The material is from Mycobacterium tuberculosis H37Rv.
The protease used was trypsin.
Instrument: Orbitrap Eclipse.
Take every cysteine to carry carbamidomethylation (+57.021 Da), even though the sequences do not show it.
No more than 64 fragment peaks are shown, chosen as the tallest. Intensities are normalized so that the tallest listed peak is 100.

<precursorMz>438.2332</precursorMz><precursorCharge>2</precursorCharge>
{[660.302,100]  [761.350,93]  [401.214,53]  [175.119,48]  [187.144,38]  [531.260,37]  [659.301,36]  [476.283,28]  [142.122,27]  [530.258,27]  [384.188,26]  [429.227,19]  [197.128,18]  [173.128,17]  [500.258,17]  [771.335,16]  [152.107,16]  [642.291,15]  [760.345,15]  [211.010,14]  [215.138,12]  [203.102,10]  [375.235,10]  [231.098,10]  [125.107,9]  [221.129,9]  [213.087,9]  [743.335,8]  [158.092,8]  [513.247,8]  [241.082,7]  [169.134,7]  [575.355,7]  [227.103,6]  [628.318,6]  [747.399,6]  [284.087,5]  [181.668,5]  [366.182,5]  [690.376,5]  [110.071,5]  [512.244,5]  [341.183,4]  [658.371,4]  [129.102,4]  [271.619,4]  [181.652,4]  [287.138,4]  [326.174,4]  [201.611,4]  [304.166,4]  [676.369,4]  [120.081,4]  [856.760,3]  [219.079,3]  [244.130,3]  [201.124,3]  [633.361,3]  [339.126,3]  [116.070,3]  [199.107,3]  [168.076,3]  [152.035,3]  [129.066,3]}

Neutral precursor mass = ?
Taking the proton mass 1.00728 off the m/z and then multiplying by 2 gives 874.452 Da.

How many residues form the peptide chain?
Residues: 8.

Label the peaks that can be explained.
ion	m/z
y1	175.119
y3	375.235
y4	476.283
y5	575.355
y6	690.376
y7	747.399
b2-H2O	168.076
b3-NH3	284.087
a2	158.092
precursor-H2O^2+	429.227

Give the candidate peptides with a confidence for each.
1. QGDVTTVR, probability 99%
Probable co-eluting peptide: LTEEPER, 2+, precursor 437.22. Ions: b2 215.138, y3 401.214, y4 530.258, y5 659.301, y6 760.345